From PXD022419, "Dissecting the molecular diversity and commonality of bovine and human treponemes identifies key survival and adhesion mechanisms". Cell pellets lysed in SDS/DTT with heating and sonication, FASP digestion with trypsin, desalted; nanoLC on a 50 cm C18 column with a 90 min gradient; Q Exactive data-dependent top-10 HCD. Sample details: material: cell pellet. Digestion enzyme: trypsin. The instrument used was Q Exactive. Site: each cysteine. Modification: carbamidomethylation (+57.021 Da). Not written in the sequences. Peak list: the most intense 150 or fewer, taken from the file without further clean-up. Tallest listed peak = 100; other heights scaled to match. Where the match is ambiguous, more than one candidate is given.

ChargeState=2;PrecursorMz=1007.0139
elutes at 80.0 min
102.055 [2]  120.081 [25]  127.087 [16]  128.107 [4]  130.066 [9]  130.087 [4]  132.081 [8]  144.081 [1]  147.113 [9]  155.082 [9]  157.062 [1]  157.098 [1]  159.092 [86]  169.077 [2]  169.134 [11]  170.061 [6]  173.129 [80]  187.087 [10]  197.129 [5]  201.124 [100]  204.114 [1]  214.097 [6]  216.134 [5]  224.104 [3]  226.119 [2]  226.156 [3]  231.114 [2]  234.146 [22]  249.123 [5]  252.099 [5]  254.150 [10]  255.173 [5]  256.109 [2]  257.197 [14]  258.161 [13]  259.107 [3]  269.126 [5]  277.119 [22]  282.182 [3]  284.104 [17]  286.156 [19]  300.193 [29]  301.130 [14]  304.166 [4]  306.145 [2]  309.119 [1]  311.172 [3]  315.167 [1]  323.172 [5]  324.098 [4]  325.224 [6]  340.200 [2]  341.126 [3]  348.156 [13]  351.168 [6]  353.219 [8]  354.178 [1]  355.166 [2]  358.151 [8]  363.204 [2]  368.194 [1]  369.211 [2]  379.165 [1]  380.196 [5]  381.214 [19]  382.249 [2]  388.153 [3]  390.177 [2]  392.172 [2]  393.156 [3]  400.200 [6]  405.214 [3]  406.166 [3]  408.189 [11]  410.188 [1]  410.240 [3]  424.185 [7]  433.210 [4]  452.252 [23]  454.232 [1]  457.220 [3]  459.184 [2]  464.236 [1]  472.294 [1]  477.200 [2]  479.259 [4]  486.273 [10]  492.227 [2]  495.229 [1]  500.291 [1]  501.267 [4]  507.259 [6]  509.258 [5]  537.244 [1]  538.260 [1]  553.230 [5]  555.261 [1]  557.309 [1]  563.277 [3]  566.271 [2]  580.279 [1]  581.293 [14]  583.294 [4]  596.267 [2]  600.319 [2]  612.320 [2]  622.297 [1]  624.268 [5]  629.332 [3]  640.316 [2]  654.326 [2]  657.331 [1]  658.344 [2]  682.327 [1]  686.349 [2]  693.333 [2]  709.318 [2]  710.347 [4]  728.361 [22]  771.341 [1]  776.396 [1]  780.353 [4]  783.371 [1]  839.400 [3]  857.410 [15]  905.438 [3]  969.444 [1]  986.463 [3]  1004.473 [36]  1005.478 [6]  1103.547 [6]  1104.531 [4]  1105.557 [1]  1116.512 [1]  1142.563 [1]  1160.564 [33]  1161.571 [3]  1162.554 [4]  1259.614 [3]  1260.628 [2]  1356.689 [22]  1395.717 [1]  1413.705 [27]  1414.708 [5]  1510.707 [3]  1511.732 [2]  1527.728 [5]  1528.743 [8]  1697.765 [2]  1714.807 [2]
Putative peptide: SIVWNGPVGVFEFEAFSK - 0.99
PTMs: none | Elemental formula: C97H137N21O26 | Calculated monoisotopic mass: 2012.0044 Da | Precursor error: +4.4 ppm | Explained intensity: 75% | Backbone bonds with an ion: 15 of 17 | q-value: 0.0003 | Protein: Phosphoglycerate kinase (pgk, A0A0B7GTT2) | Measured neutral mass: 2012.013 Da | Order not shown by the fragments: S1-I2, P7-V8
Fragment assignments:
| m/z | ion |
|---|---|
| 102.055 | imm(E) |
| 120.081 | imm(F) |
| 127.087 | internal GP-CO |
| 130.087 | y1-NH3 |
| 147.113 | y1 |
| 155.082 | internal GP |
| 157.098 | internal VG |
| 159.092 | imm(W) |
| 169.134 | internal PV-CO |
| 173.129 | a2 |
| 197.129 | internal PV |
| 201.124 | b2 |
| 216.134 | y2-H2O |
| 234.146 | y2 |
| 249.123 | internal FE-CO |
| 254.150 | internal GPV |
| 258.161 | internal VW-CO |
| 259.107 | internal FE-H2O |
| 269.126 | internal NGP |
| 277.119 | internal FE |
| 282.182 | b3-H2O |
| 286.156 | internal VW |
| 300.193 | b3 |
| 301.130 | internal WN |
| 304.166 | internal GVF |
| 306.145 | internal AFS |
| 311.172 | internal GPVG |
| 348.156 | internal FEA |
| 353.219 | internal PVGV |
| 358.151 | internal WNG |
| 363.204 | y3-H2O |
| 368.194 | internal NGPV |
| 381.214 | y3 |
| 400.200 | internal VWN |
| 424.185 | internal FEF |
| 433.210 | internal GVFE |
| 452.252 | y4 |
| 457.220 | internal VWNG |
| 477.200 | internal EFEA |
| 486.273 | b4 |
| 500.291 | internal PVGVF |
| 553.230 | internal FEFE |
| 563.277 | y5-H2O |
| 581.293 | y5 |
| 583.294 | b5-NH3 |
| 600.319 | b5 |
| 629.332 | internal PVGVFE |
| 640.316 | b6-NH3 |
| 657.331 | b6 |
| 710.347 | y6-H2O |
| 728.361 | y6 |
| 839.400 | y7-H2O |
| 857.410 | y7 |
| 986.463 | y8-H2O |
| 1004.473 | y8 |
| 1005.478 | y8 iso1 |
| 1103.547 | y9 |
| 1142.563 | y10-H2O |
| 1160.564 | y10 |
| 1161.571 | y10 iso1 |
| 1356.689 | y12 |
| 1413.705 | y13 |
| 1414.708 | y13 iso1 |
| 1510.707 | y14-NH3 |